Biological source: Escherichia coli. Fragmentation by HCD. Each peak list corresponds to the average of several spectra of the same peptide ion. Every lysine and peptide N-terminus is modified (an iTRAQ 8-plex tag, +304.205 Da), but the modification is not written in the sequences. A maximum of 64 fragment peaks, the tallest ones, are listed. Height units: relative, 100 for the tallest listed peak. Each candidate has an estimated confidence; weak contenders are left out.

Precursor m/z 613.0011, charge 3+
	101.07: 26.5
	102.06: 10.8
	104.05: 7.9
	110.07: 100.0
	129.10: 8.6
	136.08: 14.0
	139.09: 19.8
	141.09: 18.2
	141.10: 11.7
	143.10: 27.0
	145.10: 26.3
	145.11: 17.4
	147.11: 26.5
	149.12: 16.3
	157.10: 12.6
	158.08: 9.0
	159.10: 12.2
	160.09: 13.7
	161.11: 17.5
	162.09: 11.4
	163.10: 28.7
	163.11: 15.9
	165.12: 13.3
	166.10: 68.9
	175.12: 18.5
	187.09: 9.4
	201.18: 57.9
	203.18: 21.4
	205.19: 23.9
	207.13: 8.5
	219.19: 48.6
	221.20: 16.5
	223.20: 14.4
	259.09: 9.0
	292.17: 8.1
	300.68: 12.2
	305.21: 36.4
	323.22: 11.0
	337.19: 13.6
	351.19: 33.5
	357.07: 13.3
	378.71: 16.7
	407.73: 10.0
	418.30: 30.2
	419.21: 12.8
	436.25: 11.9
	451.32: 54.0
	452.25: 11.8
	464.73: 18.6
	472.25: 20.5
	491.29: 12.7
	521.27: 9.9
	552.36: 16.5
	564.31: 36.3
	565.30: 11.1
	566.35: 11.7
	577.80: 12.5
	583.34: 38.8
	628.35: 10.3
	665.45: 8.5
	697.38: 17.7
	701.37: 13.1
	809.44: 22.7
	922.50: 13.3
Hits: {"WHQDGLVMDK": "99%"}
Modifications: only the fixed ones
Formula: C68[13C]14H129N21[15N]2O22S
Monoisotopic mass: 1835.9814 Da
Order taken from the database: D4-G5
What each peak is: y1 +K at 451.32; y2 +D at 566.35; y3 +M at 697.38; b1 +W at 491.29; b2 +H at 628.35; b3^2 +Q at 378.71; b5^2 +DG at 464.73; b6^2 +L at 521.27; imm. Q at 101.07; imm. M at 104.05; imm. H at 110.07; intact tag at 305.21